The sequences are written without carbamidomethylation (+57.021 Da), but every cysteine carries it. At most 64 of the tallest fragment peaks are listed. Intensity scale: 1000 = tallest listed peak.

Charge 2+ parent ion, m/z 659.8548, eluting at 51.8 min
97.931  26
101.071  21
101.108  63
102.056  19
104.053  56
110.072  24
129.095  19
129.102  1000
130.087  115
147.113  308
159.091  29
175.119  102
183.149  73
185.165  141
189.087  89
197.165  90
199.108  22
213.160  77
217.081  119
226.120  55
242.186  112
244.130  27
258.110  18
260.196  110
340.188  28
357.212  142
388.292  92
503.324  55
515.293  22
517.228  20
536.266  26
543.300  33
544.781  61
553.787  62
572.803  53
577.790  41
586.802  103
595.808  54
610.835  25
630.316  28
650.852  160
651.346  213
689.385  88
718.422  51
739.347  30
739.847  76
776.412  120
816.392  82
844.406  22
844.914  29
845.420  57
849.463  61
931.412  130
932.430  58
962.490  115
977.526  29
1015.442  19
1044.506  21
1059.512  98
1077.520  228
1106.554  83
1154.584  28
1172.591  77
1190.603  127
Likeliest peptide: KLDWSGEDKIK
Assignment confidence: secure
Mods: none; Monoisotopic mass: 1317.6929 Da; Share of listed intensity explained: 69%; Bonds covered: 9 of 10; Source protein: RING-type E3 ubiquitin transferase (NEMVEDRAFT_v1g244505, A7SDG7); Precursor neutral mass: 1317.695 Da; Order not shown by the fragments: G6-E7
Annotated peaks:
97.931  26 = n/a
101.071  21 = n/a
101.108  63 = a1
102.056  19 = immonium E
104.053  56 = n/a
110.072  24 = n/a
129.095  19 = n/a
129.102  1000 = y1-H2O
130.087  115 = y1-NH3
147.113  308 = y1
159.091  29 = immonium W
175.119  102 = n/a
183.149  73 = n/a
185.165  141 = n/a
189.087  89 = n/a
197.165  90 = n/a
199.108  22 = n/a
213.160  77 = n/a
217.081  119 = n/a
226.120  55 = n/a
242.186  112 = b2
244.130  27 = internal DK
258.110  18 = n/a
260.196  110 = y2
340.188  28 = b3-NH3
357.212  142 = b3
388.292  92 = y3
503.324  55 = y4
515.293  22 = n/a
517.228  20 = n/a
536.266  26 = n/a
543.300  33 = b4
544.781  61 = n/a
553.787  62 = n/a
572.803  53 = n/a
577.790  41 = b10-H2O^2
586.802  103 = b10^2
595.808  54 = y10^2
610.835  25 = n/a
630.316  28 = b5
650.852  160 = prec-H2O^2
651.346  213 = prec-NH3^2
689.385  88 = y6
718.422  51 = n/a
739.347  30 = n/a
739.847  76 = n/a
776.412  120 = y7
816.392  82 = b7
844.406  22 = n/a
844.914  29 = n/a
845.420  57 = n/a
849.463  61 = n/a
931.412  130 = b8
932.430  58 = n/a
962.490  115 = y8
977.526  29 = n/a
1015.442  19 = n/a
1044.506  21 = n/a
1059.512  98 = b9
1077.520  228 = y9
1106.554  83 = n/a
1154.584  28 = b10-H2O
1172.591  77 = b10
1190.603  127 = y10

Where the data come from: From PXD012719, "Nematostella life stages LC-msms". The biological material was derived from Nematostella vectensis. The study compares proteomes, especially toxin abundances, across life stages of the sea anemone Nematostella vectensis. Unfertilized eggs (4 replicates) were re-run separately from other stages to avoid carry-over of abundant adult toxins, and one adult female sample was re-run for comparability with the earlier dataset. Digestion protease: trypsin. Spectra from Q Exactive, fragmentation method HCD.